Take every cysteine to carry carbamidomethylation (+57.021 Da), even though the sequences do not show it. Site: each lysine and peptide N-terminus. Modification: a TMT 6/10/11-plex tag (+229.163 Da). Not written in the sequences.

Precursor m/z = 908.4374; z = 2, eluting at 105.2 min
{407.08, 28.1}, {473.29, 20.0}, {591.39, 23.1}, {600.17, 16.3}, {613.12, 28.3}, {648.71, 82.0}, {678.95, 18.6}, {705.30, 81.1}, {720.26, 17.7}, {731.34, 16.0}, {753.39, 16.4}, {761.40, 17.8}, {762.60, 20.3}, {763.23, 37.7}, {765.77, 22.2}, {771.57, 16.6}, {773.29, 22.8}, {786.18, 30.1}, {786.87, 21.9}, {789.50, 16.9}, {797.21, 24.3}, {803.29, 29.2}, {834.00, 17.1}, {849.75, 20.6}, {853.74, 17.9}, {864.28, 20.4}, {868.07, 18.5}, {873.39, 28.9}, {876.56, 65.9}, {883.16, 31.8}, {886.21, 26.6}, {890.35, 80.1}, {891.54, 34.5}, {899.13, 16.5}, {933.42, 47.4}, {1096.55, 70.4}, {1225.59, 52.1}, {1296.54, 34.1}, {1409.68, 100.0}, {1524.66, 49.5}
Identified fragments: 1409.68 -> b10; 1096.55 -> b7; 1225.59 -> b8; 1524.66 -> b11; 933.42 -> b6; 1296.54 -> b9; 883.16 -> y7; 786.18 -> b5; 407.08 -> y3; 591.39 -> y5; 720.26 -> y6; 899.13 -> prec-18^2+; 600.17 -> b3
Proposed sequence: EQLGEFYEALDCL
ID confidence: very strong
Mods: only the fixed ones; Mass error: +0.2 ppm; Share of listed intensity explained: 39%; Bonds covered: 8 of 12; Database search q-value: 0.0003; Termini: one end was not made by the enzyme

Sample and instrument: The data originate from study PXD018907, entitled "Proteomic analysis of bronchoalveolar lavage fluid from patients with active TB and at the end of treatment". The biological material was derived from Homo sapiens. Sample details: material: bronchoalveolar lavage fluid supernatant; mixed groups: active TB pretreatment and end of treatment in one TMT set; extract: albumin and IgG depleted, C18 StageTip fractionated peptides; fraction: fraction 3. Proteins were cut into peptides with trypsin. MS instrument: Orbitrap Fusion Lumos | fragmentation: CID. Fragment m/z values are accurate only to about 0.5.